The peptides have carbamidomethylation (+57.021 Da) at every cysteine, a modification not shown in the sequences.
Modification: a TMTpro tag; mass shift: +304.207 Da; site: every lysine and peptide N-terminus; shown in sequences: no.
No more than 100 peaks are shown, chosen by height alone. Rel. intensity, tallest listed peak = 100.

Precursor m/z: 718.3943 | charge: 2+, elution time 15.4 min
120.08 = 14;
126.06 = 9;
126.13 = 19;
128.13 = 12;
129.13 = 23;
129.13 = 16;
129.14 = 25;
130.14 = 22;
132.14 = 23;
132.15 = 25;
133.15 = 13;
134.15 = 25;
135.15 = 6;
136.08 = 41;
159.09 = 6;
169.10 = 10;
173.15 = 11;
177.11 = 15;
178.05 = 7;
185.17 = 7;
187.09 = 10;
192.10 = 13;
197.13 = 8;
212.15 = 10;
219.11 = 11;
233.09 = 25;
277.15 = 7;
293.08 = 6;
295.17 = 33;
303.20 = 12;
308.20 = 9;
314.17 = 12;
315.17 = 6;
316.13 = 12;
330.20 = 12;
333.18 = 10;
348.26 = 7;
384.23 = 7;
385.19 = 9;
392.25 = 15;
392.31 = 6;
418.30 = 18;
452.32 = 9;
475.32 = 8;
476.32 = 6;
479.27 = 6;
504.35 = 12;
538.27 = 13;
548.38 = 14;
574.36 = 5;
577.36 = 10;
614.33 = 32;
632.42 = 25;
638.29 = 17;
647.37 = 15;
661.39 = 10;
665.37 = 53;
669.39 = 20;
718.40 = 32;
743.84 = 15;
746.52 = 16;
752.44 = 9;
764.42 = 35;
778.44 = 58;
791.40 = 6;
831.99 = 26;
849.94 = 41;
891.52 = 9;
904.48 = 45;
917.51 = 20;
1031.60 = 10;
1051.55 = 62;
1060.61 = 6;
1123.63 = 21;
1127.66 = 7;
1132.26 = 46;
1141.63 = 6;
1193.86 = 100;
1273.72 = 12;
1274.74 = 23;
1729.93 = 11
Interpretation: SLCLLYSLY (95%)
Molecular formula: C61[13C]7H107N11[15N]2O18S; Calculated monoisotopic mass: 1434.7753 Da; Error: -0.9 ppm; Cleavages seen: 5 of 8; Species: Homo sapiens; Neutral mass: 1434.774 Da; Specificity: one end was not made by the enzyme
Fragment ions: 126.13 is reporter, 128.13 is reporter, 129.13 is reporter, 129.13 is reporter, 129.14 is reporter, 130.14 is reporter, 132.14 is reporter, 132.15 is reporter, 133.15 is reporter, 134.15 is reporter, 135.15 is reporter, 136.08 is imm(Y), 295.17 is y2, 392.25 is b1, 665.37 is b3, 778.44 is b4, 891.52 is b5, 1123.63 is b7-18, 1141.63 is b7

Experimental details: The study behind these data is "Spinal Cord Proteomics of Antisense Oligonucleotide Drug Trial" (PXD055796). Material from Homo sapiens was analysed. Sample details: run type: fraction series; material: spinal cord tissue; extract: high-pH reversed-phase peptide fraction; fraction: 24. Digestion enzyme: trypsin. For these measurements the instrument was Orbitrap Astral and fragmentation was done by HCD.